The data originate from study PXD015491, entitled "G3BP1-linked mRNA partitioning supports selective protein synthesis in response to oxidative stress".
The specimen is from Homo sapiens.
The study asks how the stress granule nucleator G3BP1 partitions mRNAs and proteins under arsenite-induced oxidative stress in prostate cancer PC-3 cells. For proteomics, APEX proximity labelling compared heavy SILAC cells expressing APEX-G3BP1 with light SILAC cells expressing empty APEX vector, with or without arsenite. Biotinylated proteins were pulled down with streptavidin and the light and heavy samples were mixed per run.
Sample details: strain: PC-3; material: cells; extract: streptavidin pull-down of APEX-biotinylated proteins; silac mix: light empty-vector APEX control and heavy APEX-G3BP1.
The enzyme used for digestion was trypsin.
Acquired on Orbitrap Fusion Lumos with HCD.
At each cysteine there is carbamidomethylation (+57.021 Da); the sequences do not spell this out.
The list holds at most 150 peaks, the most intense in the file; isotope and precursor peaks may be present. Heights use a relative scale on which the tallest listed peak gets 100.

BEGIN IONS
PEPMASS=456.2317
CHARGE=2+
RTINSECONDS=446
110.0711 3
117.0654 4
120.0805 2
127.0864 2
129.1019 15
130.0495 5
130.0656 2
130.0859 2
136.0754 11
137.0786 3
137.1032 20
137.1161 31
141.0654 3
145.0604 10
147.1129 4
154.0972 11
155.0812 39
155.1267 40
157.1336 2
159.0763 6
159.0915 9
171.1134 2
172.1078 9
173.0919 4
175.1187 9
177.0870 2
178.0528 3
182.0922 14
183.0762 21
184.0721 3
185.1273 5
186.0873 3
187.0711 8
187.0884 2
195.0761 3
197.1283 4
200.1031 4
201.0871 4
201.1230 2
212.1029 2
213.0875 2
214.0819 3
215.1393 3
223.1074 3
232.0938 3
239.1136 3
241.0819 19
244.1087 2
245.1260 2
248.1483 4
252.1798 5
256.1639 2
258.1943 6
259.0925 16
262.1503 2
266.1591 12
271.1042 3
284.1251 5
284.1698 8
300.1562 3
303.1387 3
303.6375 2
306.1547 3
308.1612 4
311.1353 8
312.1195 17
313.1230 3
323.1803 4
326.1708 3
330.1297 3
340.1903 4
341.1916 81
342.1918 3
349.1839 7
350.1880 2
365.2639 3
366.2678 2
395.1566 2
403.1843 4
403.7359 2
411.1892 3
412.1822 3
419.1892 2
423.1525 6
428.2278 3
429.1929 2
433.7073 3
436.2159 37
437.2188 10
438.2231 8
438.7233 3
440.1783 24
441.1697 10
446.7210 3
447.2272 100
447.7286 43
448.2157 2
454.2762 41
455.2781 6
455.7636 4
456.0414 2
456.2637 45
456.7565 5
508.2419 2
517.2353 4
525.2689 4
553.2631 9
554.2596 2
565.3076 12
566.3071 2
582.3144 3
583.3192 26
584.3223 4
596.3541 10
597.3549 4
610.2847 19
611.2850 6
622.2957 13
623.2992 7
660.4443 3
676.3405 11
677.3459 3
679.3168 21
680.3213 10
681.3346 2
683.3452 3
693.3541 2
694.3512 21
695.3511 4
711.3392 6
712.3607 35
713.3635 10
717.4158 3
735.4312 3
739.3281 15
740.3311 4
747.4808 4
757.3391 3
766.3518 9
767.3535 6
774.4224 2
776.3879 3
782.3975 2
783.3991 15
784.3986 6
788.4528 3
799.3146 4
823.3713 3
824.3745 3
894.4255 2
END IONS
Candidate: QAEEIGEK[+8.0142] (confidence 99%)
Molecular formula: C31[13C]6H62N8[15N]2O16; Precursor mass error: +0.1 ppm; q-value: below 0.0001; Residues the ladder does not order: none
Peak assignments:
137.12 → y(1)-18
155.13 → y(1)
159.08 → int GE-28
171.11 → int IG
172.11 → a(2)
173.09 → int AE-28
182.09 → b(2)-18
183.08 → b(2)-17
187.07 → int GE
200.10 → b(2)
201.09 → int AE
241.08 → int EE-18
259.09 → int EE
266.16 → y(2)-18
284.17 → y(2)
300.16 → int EIG
311.14 → b(3)-18
312.12 → b(3)-17
313.12 → b(3)-17 13C
323.18 → y(3)-18
330.13 → int AEE
341.19 → y(3)
342.19 → y(3) 13C
440.18 → b(4)-18
447.23 → prec-18^2
447.73 → prec-18^2 13C
454.28 → y(4)
455.28 → y(4) 13C
553.26 → b(5)-18
565.31 → y(5)-18
566.31 → y(5)-18 13C
583.32 → y(5)
584.32 → y(5) 13C
610.28 → b(6)-18
611.29 → b(6)-18 13C
694.35 → y(6)-18
695.35 → y(6)-18 13C
712.36 → y(6)
713.36 → y(6) 13C
739.33 → b(7)-18
740.33 → b(7)-18 13C
757.34 → b(7)
783.40 → y(7)
784.40 → y(7) 13C